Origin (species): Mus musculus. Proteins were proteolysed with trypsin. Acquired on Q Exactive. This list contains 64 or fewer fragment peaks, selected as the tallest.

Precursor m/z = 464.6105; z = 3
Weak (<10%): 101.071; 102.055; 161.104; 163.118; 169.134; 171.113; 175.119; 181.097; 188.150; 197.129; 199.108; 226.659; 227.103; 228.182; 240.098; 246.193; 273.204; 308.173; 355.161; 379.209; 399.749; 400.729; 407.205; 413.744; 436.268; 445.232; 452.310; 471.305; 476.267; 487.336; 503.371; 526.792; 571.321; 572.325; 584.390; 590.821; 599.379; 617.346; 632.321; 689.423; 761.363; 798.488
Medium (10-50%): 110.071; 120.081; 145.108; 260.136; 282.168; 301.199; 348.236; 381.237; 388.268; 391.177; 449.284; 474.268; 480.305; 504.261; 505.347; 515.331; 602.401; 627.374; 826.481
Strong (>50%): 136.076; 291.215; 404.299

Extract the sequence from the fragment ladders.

A neutral mass of 1390.810 Da follows from the precursor at m/z 464.6105 with charge 3+.

The y ladder begins at 19.018 (water plus a proton) and is read from the C-terminus:
y1 291.215: +272.197 = K(+144.10)
y2 404.299: +113.084 = L/I
y3 505.347: +101.048 = T
y4 602.401: +97.054 = P
MH+ minus the last y ion: 789.42 = unidentified residues

b-ion ladder, read starting at the N-terminus, from a single proton (1.007):
b1 282.168: +281.161 = H with the terminal +144.10
b2 381.237: +99.069 = V
b3 480.305: +99.068 = V
b4 627.374: +147.069 = F

From b 627.374, y 602.401 and the neutral mass: 163.05 = Y

Result: [iTRAQ4plex]-HVVFYPTLK[iTRAQ4plex], 1390.822 Da (calculated). Telling L from I takes more than these masses.

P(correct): 90%
Peak assignments: 110.071 H immonium, 120.081 F immonium, 136.076 Y immonium, 145.108 intact tag, 171.113 PT-CO internal, 181.097 PT-H2O internal, 199.108 PT internal, 273.204 y1-H2O, 282.168 b1, 291.215 y1, 381.237 b2, 404.299 y2, 452.310 a3, 480.305 b3, 487.336 y3-H2O, 505.347 y3, 584.390 y4-H2O, 599.379 a4, 602.401 y4, 627.374 b4